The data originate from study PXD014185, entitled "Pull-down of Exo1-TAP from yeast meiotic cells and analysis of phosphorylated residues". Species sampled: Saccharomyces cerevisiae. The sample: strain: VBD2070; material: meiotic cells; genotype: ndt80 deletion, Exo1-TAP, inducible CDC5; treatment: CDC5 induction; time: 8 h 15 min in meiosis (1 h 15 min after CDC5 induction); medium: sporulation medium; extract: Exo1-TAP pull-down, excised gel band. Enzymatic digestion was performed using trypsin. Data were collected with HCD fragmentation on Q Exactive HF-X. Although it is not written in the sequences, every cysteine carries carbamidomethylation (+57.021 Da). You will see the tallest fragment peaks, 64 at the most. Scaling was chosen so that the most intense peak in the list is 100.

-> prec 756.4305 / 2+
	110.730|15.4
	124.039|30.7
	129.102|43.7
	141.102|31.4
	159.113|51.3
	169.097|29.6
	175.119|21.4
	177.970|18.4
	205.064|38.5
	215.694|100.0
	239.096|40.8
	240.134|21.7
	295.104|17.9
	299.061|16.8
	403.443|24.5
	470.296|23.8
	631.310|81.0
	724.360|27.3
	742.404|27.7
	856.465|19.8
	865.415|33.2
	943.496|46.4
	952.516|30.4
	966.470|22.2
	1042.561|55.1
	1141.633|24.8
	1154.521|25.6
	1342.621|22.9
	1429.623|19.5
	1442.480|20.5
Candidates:
#1 KEIVVSNTAGGAPLR	0.90
Modified residues: none; Formula: C65H114N20O21; Monoisotopic mass: 1510.8467 Da; Precursor error: -0.2 ppm; Share of listed intensity explained: 22%; Backbone bonds with an ion: 5 of 14; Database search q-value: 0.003; Protein: Protein transport protein SEC24 (SEC24, P40482); Protein positions: 688-702; Organism: Saccharomyces cerevisiae
Assignments:
mz,ion
175.12,y1
856.47,y9
943.50,y10
1042.56,y11
1141.63,y12
470.30,b4
240.13,b2-H2O